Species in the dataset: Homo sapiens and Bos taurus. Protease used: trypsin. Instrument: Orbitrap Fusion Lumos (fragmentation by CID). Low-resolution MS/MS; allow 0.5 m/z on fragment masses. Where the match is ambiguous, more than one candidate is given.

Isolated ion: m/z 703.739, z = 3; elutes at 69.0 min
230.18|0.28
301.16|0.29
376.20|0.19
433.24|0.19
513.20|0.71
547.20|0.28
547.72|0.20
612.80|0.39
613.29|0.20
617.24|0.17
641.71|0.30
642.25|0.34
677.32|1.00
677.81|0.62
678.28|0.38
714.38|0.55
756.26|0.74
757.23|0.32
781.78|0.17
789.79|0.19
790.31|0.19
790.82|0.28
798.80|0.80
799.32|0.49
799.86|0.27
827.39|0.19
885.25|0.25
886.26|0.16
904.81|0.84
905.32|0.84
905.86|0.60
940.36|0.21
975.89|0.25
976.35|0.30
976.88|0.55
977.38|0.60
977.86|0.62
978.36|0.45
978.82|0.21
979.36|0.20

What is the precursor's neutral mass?
The m/z less the proton mass (1.00728), all multiplied by 3, is 2108.195 Da.

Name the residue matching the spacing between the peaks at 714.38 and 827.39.
Between the peaks lies a gap of 113.01, matching leucine or isoleucine (L/I), for which the residue mass is 113.08.

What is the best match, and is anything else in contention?
#1 (+229.16)-APDQDEIQRLPGLAK(+229.16) (prob. 99%)

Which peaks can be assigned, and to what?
[(376.20, "y1"), (617.24, "y4"), (714.38, "y5"), (827.39, "y6"), (612.80, "y9++"), (677.32, "y10++"), (798.80, "y12++"), (905.32, "y14++"), (301.16, "b1"), (513.20, "b3"), (756.26, "b5"), (885.25, "b6"), (642.25, "b9++"), (757.23, "b5 isotope"), (886.26, "b6 isotope")]